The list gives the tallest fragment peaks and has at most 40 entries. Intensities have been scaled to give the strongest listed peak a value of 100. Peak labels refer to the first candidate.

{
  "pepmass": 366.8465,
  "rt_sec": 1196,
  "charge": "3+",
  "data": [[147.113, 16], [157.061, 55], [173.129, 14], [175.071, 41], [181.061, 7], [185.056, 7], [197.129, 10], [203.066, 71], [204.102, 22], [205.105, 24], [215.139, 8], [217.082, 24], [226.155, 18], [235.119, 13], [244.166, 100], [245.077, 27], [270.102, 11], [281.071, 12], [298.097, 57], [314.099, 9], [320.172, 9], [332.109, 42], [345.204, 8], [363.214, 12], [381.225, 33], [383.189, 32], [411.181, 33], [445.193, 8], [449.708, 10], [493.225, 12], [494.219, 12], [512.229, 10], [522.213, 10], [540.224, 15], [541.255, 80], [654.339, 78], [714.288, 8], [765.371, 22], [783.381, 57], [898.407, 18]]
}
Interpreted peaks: [(147.113, "y1"), (244.166, "y2"), (381.225, "y3"), (541.255, "y4"), (654.339, "y5"), (783.381, "y6"), (898.407, "y7"), (449.708, "y7++"), (493.225, "y8++"), (445.193, "b4"), (226.155, "y2-H2O"), (363.214, "y3-H2O"), (765.371, "y6-H2O"), (383.189, "y6-H2O++"), (173.129, "a2"), (175.071, "int. SD-CO"), (185.056, "int. SD-H2O"), (203.066, "int. SD"), (217.082, "int. DE-CO"), (235.119, "int. HP"), (245.077, "int. DE"), (270.102, "int. C(+57.02)H-CO"), (298.097, "int. C(+57.02)H"), (314.099, "int. SDE-H2O"), (332.109, "int. SDE"), (411.181, "int. LC(+57.02)H"), (540.224, "int. ELC(+57.02)H")]
Leading candidate: ISDELC(+57.02)HPK (very strong, 99%)
Chemical formula: C46H75N13O16S
Bonds covered: 8 of 8
From protein: Zinc finger MYM-type protein 1 (ZMYM1, Q5SVZ6)
Position in protein: 433-441
Species: Homo sapiens
Order taken from the database: none

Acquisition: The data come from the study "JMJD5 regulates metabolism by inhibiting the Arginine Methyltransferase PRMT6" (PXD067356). Species in the dataset: Homo sapiens and Mus musculus. The sample: genotype: JMJD5 catalytically dead mutant. Digestion: trypsin. Fragmentation by HCD; spectra measured on Orbitrap Fusion Lumos.